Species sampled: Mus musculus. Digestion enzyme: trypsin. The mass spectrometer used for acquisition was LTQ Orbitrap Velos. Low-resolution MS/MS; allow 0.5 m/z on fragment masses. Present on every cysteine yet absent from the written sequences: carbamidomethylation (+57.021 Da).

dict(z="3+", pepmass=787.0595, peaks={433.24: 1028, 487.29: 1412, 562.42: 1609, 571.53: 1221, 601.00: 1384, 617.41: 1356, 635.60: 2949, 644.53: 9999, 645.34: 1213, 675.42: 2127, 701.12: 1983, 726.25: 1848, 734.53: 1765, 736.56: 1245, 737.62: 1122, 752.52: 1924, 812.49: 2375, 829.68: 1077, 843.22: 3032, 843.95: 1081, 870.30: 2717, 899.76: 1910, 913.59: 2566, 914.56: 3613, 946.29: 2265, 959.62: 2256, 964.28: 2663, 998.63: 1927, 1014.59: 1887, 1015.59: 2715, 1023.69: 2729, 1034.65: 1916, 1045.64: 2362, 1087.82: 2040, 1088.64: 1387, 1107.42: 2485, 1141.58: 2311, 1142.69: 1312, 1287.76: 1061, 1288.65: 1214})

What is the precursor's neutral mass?
A neutral mass of 2358.157 Da follows from (m/z − 1.00728) × 3.

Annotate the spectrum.
b13^2+ (843.22), b10^2+ (635.60), b15^2+ (964.28), b18^2+ (1107.42), y7 (812.49), y17^2+ (1045.64), b9 (1141.58), y8 (959.62), y6 (675.42), b11^2+ (701.12), b16-18^2+ or a8 (998.63), b14^2+ (899.76), y5 (562.42), b4-17 (487.29), y10-18^2+ (601.00), b5 (617.41), b9 isotope (1142.69), b9^2+ (571.53), y4 (433.24)

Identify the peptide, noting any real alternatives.
IRPHIFFDDQMFHIESAQK
Match confidence: 0.99

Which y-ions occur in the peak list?
y4, y5, y6, y7, y8 and y17.